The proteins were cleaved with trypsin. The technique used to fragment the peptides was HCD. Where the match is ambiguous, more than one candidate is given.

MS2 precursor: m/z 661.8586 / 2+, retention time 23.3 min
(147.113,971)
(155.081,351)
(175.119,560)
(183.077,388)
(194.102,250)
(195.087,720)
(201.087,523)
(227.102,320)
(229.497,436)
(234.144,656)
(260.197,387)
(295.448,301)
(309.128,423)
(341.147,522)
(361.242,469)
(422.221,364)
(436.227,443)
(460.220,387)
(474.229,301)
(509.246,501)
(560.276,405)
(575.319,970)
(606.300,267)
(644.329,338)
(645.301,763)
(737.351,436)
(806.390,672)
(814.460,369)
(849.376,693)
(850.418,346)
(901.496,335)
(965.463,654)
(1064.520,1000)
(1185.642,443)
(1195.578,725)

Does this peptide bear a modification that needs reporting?
None.

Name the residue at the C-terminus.
K (lysine).

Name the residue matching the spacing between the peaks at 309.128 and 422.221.
A gap of 113.093 fits leucine or isoleucine (L/I), residue mass 113.084.

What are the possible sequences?
HGNISPQDITLK (prob. 99%)

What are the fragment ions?
147.113 y1 | 260.197 y2 | 361.242 y3 | 814.460 y7 | 901.496 y8 | 1185.642 y11 | 195.087 b2 | 309.128 b3 | 422.221 b4 | 509.246 b5 | 606.300 b6 | 849.376 b8 | 341.147 internal-PQD

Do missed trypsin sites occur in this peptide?
No site was missed.

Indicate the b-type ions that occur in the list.
b2, b3, b4, b5, b6 and b8.

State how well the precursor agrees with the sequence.
With a calculated m/z of 661.8568, the error comes to +2.7 ppm.